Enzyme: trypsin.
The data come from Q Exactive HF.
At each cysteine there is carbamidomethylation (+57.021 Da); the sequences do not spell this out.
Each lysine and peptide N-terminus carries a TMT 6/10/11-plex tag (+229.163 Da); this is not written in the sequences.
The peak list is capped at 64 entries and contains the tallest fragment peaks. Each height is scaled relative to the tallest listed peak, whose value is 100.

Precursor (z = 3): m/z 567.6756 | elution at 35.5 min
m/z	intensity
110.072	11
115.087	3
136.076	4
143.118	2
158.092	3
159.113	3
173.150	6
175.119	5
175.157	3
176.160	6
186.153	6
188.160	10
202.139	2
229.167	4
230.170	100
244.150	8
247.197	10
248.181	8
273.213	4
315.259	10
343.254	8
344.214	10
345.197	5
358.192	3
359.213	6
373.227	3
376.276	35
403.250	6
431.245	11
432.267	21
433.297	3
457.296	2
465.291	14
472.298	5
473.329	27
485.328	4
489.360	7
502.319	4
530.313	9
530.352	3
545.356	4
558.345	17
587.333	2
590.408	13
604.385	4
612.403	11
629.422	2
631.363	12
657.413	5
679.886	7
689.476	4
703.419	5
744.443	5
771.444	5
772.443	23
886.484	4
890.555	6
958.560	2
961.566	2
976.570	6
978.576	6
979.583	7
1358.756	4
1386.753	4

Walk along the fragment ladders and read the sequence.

For precursor m/z 567.6756 and charge 3+: neutral mass 1700.005 Da.

y ladder from the C-terminus, baseline water + proton = 19.018:
y1 376.276: +357.258 = K(+229.16)
y2 473.329: +97.053 = P
y? 1358.756: +885.427 = an unread stretch
Interval from the last y ion to the full peptide (MH+): 342.26 = L/I with the terminal +229.16

With a proton (1.007) as the starting point, the b ladder from the N-terminus reads:
b1 343.254: +342.247 = L/I with the terminal +229.16
b? 457.296: +114.042 = tentatively N, or G + G
b? 558.345: +101.049 = T
b? 657.413: +99.068 = V
b? 772.443: +115.030 = D
b? 886.484: +114.041 = N

Between the cleavages of b 886.484 and y 473.329, by the precursor mass: 342.21 = an unread stretch

That gives L<gap 114.042>TVDN<gap 342.21>PK; these steps do not settle the rest. L = Leu or Ile.

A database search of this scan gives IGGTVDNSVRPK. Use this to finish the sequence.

GG accounts for the 114.042 gap (calc. 114.043).
SVR accounts for the 342.21 gap (calc. 342.202).
The peptide's calculated mass is 1699.999 Da.

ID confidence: 0.99
Assigned peaks: whole tag at 230.170 | a1 at 315.259 | b1 at 343.254 | y1 at 376.276 | b3 at 457.296 | y6++ at 465.291 | y2 at 473.329 | a4 at 530.352 | b4 at 558.345 | y3-NH3 at 612.403 | a5 at 629.422 | b5 at 657.413 | y11++ at 679.886 | a6 at 744.443 | b6 at 772.443 | b7 at 886.484 | y11 at 1358.756